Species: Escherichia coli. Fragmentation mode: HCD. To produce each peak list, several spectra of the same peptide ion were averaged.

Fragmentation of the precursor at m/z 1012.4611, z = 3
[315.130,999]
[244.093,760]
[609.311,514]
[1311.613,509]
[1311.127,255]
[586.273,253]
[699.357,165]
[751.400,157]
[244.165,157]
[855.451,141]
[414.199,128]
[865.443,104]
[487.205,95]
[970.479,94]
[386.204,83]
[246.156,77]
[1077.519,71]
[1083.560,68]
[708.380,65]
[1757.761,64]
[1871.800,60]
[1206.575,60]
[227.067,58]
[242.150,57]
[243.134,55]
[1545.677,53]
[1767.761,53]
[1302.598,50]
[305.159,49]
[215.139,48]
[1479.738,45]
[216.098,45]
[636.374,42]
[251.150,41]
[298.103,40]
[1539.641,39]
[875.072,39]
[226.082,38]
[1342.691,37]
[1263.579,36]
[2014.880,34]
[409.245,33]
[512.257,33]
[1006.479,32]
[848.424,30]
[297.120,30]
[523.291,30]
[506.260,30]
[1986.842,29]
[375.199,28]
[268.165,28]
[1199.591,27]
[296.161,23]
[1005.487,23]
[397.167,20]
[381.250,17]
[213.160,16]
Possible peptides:
#1 DQAVPPTINLDN[Deamidated]PDEGC[Carbamidomethyl]DLDFVPHEAR (fair, 75%)
#2 DQAVPPTIN[Deamidated]LDNPDEGC[Carbamidomethyl]DLDFVPHEAR (speculative, 25%)
Taxon: Escherichia coli
Fragment matches (best match):
| m/z | ion |
|---|---|
| 315.13 | b3 |
| 244.09 | b2 |
| 609.31 | y5 |
| 855.45 | y7 |
| 414.20 | b4 |
| 970.48 | y8 |
| 386.20 | a4 |
| 246.16 | y2 |
| 1083.56 | y9 |
| 708.38 | y6 |
| 1871.80 | y16 |
| 227.07 | b2-NH3 |
| 1302.60 | y23-H2O++ |
| 305.16 | y5++ |
| 215.14 | internal TI |
| 216.10 | a2 |
| 636.37 | internal PPTINL |
| 298.10 | b3-NH3 |
| 226.08 | b2-H2O |
| 409.25 | internal PPTI |
| 512.26 | y4 |
| 297.12 | b3-H2O |
| 523.29 | internal PPTIN |
| 375.20 | y3 |
| 268.17 | internal AVP |
| 296.16 | internal PPT |